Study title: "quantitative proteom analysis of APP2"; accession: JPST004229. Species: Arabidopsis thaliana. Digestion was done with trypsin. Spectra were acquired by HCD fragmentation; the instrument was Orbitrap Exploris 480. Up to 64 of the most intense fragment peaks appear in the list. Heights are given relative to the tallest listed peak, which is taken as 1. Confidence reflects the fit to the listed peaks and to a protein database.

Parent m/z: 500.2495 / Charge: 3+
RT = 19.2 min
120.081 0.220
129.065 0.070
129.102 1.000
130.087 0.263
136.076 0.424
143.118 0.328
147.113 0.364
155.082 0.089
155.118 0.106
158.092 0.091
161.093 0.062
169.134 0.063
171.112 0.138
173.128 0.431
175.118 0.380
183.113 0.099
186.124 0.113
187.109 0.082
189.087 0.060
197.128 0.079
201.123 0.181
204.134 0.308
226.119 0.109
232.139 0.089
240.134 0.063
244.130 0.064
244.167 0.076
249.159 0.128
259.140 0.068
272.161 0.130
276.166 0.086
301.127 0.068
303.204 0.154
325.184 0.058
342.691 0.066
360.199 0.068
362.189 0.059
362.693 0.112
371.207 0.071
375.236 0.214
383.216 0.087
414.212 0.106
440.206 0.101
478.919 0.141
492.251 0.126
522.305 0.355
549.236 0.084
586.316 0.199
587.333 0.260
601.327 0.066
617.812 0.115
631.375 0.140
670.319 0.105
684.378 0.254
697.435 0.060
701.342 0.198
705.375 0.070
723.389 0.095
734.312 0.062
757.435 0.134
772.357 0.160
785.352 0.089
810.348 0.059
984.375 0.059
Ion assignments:
120.081: imm. F
158.092: y1-NH3
173.128: a2
175.118: y1
183.113: b2-H2O
201.123: b2
259.140: y2-NH3
276.166: y2
375.236: y3
383.216: y6²⁺
522.305: y4
734.312: b6
Peptide: SLM(ox)RDDDKFVTR - secure, 99%
Theoretical neutral mass: 1497.7246 Da
Precursor mass error: +1.4 ppm
Share of listed intensity explained: 23%
Bonds covered: 6 of 11
Precursor neutral mass: 1497.727 Da
Stretches of unproven order: S1-L2, M3-D6, D7-K8